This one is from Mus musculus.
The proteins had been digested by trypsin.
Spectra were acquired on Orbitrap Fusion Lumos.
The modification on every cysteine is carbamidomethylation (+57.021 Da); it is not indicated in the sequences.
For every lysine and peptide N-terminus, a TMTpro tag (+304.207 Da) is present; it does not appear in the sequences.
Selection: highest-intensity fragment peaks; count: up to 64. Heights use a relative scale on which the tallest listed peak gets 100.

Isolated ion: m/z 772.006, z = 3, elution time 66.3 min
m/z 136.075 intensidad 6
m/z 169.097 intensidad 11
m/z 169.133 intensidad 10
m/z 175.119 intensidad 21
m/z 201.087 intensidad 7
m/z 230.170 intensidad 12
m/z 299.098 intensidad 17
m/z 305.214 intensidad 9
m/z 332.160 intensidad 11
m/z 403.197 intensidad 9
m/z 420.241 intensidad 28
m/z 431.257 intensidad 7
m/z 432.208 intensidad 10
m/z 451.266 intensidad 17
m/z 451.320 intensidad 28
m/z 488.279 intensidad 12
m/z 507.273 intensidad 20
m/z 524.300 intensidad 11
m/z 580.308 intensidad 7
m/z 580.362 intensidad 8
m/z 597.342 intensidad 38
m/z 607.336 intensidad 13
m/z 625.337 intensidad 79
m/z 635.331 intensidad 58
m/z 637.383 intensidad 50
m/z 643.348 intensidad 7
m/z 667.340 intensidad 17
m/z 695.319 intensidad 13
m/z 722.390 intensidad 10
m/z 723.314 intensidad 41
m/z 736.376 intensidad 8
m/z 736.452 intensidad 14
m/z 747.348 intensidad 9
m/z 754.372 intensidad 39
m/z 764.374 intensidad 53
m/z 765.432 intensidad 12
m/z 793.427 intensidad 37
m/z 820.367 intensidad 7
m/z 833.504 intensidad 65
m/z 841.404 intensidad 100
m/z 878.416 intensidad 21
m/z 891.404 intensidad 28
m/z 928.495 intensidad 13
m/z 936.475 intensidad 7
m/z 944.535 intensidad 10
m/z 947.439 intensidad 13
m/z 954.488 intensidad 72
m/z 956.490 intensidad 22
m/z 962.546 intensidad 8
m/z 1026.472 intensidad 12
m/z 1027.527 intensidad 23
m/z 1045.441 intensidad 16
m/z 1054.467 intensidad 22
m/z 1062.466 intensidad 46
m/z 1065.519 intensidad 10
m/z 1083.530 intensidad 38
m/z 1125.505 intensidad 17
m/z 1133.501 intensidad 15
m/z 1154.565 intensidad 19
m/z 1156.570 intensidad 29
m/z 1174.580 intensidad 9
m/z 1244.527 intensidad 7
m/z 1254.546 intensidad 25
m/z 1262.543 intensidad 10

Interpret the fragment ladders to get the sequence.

Since the precursor at m/z 772.006 has charge 3+, its neutral mass is 2312.996 Da.

y series, reading in from the C-terminus, initial value water plus a proton (19.018):
y1 175.119: +156.101 = R
y3 451.266: +276.147 = possibly L/I + Y (order not shown)
y4 580.308: +129.042 = E
y5 667.340: +87.032 = S
y6 754.372: +87.032 = S
y7 841.404: +87.032 = S
y8 954.488: +113.084 = L/I
y9 1083.530: +129.042 = E
y10 1154.565: +71.035 = A
Step from the last y ion to MH+: 1159.44 = an unresolved gap

b series, read from the N-terminus, starting from a proton (1.007):
b1 420.241: +419.234 = D with the terminal +304.21
b2 507.273: +87.032 = S
b3 635.331: +128.058 = Q
b4 764.374: +129.043 = E
b5 878.416: +114.042 = N

From b 878.416, y 1154.565 and the neutral mass: 282.03 = an unresolved gap

These singly charged ions give only part of the sequence: DSQEN(282.03 Da)AELSSSE(276.147 Da)R. L stands for leucine or isoleucine, which have the same mass.

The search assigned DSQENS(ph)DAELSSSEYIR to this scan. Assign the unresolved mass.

S(ph)D accounts for the 282.03 gap (calc. 282.025).
YI accounts for the 276.147 gap (calc. 276.147).
Peptide mass: 2312.997 Da (calculated).

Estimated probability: 99%
Fragment ions: y_7 at 841.404, y_8 at 954.488, b_3 at 635.331, b_4 at 764.374, b_7-98 at 1062.466, y_6 at 754.372, y_9 at 1083.530, b_1 at 420.241, y_1 at 175.119, b_5 at 878.416, b_2 at 507.273, y_10 at 1154.565, y_5 at 667.340, y_3 at 451.266, b_8-98 at 1133.501, b_6-98 at 947.439, a_3 at 607.336, b_9-98 at 1262.543, y_9-18 at 1065.519, whole tag at 305.214, b_4-17 at 747.348, a_4 at 736.376, y_8-18 at 936.475, internal AE at 201.087, y_4 at 580.308, Imm-Y at 136.075